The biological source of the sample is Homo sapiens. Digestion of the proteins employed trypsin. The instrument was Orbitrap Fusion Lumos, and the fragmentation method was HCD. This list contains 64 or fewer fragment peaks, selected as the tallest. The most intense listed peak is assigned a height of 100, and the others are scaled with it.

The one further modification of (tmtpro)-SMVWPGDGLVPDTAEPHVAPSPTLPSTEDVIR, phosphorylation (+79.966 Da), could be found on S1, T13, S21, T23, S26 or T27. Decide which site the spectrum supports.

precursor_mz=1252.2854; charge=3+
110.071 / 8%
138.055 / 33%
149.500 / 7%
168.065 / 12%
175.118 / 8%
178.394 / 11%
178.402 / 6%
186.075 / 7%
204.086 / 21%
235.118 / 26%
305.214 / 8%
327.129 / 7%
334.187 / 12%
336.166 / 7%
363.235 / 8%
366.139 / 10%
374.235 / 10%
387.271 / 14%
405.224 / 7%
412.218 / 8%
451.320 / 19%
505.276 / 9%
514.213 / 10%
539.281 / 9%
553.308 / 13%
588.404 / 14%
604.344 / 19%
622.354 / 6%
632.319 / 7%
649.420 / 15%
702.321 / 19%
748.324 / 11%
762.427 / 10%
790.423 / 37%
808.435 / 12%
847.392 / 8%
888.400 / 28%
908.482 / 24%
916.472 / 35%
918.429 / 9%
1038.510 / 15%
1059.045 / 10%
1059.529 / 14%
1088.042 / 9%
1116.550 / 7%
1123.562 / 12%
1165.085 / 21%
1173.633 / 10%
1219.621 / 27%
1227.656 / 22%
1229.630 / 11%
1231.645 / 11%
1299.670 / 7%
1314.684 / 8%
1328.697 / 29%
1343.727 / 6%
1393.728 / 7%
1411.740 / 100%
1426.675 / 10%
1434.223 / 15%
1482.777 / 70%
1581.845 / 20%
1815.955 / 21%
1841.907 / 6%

Placement on S1 fits b3 at 702.321, b4 at 888.400 and y22^2 at 1165.085; placement on T13 does not. The observation of b4 at 888.400, y13 at 1411.740 and y14 at 1482.777 is consistent with S1 and inconsistent with S21. The site that agrees with b4 at 888.400, y13 at 1411.740 and y14 at 1482.777 is S1 and not T23. Answer: S1 ((tmtpro)-S(ph)MVWPGDGLVPDTAEPHVAPSPTLPSTEDVIR).

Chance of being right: 0.99
Labelled peaks: 1411.74 (y13), 1482.78 (y14), 790.42 (b4-H3PO4), 916.47 (y8), 1328.70 (b10-H3PO4), 888.40 (b4), 1219.62 (precursor-H3PO4^3), 235.12 (internal-PH), 908.48 (y17^2), 1227.66 (y11), 1165.09 (y22^2), 1815.96 (y17), 1581.85 (y15), 604.34 (b3-H3PO4), 702.32 (b3), 1038.51 (b17-H3PO4^2), 1434.22 (y28^2), 387.27 (y3), 1059.53 (b7-H3PO4), 1123.56 (b19-H3PO4^2), 334.19 (internal-PHV), 1229.63 (b9-H3PO4), 1059.05 (y20^2), 514.21 (internal-PDTAE), 1426.68 (b10), 505.28 (b2-H3PO4), 539.28 (internal-PGDGLV), 1088.04 (b18-H3PO4^2), 1314.68 (y12), 175.12 (y1), 305.21 (intact tag), 110.07 (H immonium), 327.13 (internal-PGDG), 405.22 (internal-PHVA), 1393.73 (y13-H2O), 1299.67 (y25^2), 1116.55 (y21^2), 1841.91 (b15-H3PO4)